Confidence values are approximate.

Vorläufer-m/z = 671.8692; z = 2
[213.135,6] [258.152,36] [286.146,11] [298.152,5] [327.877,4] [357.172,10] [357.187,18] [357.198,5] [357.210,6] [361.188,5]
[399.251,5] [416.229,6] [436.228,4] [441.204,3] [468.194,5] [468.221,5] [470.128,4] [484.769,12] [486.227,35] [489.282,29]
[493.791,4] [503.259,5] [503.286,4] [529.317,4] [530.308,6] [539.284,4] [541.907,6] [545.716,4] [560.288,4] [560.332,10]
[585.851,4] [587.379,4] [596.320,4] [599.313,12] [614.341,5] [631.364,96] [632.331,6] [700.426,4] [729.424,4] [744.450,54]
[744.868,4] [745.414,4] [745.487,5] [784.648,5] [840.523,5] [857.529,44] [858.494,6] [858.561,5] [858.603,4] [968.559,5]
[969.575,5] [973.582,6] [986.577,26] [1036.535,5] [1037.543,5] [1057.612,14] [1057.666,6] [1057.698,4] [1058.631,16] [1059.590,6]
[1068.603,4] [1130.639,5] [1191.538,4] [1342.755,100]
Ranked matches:
* [Carbamidomethyl]-DLAELIAAGREK (0.65)
* D[Carbamidomethyl]LAELIAAGREK (0.25)
The peaks do not settle the modification site.
Observed mass: 1341.724 Da
Peaks accounted for, taking the likeliest candidate:
| m/z | ion |
|---|---|
| 258.152 | a2 |
| 286.146 | b2 |
| 357.187 | b3 |
| 468.221 | b4-H2O |
| 486.227 | b4 |
| 489.282 | y4 |
| 493.791 | y9^2 |
| 529.317 | y10^2 |
| 560.332 | y5 |
| 585.851 | y11^2 |
| 599.313 | b5 |
| 614.341 | y6-NH3 |
| 631.364 | y6 |
| 744.450 | y7 |
| 857.529 | y8 |
| 968.559 | y9-H2O |
| 986.577 | y9 |
| 1057.612 | y10 |
| 1342.755 | precursor |

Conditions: This sample is of Arabidopsis thaliana origin. Enzymatic digestion was performed using trypsin. Spectra were acquired by CID fragmentation; the instrument was timsTOF Pro.